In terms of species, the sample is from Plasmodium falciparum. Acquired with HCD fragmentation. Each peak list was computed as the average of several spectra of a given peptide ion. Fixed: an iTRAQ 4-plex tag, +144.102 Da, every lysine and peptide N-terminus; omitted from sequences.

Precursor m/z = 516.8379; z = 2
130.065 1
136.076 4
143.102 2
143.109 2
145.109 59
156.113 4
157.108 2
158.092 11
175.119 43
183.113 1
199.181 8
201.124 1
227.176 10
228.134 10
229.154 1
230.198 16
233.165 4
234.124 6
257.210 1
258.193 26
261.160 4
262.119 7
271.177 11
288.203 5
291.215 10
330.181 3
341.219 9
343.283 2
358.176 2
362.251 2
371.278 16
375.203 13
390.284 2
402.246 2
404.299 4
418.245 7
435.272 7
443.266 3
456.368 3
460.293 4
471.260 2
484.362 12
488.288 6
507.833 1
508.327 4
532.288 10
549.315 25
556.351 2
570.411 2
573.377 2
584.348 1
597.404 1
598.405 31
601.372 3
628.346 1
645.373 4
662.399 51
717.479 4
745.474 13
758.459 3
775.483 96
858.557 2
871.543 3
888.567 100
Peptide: IILNFLR (near certain)
Explained intensity: 76%
Stretches of unproven order: none
Peak identities: 145.11 [tag ion], 157.11 [y_1-H2O], 158.09 [y_1-NH3], 175.12 [y_1], 199.18 [internal IL-CO], 227.18 [internal IL], 228.13 [internal LN], 230.20 [a_1], 233.17 [internal FL-CO], 234.12 [internal NF-CO], 258.19 [b_1], 261.16 [internal FL], 262.12 [internal NF], 271.18 [y_2-NH3], 288.20 [y_2], 341.22 [internal ILN], 343.28 [a_2], 371.28 [b_2], 375.20 [internal LNF], 418.25 [y_3-NH3], 435.27 [y_3], 456.37 [a_3], 484.36 [b_3], 488.29 [internal ILNF], 507.83 [parent-H2O^2], 508.33 [parent-NH3^2], 532.29 [y_4-NH3], 549.32 [y_4], 570.41 [a_4], 598.41 [b_4], 645.37 [y_5-NH3], 662.40 [y_5], 717.48 [a_5], 745.47 [b_5], 758.46 [y_6-NH3], 775.48 [y_6], 858.56 [b_6]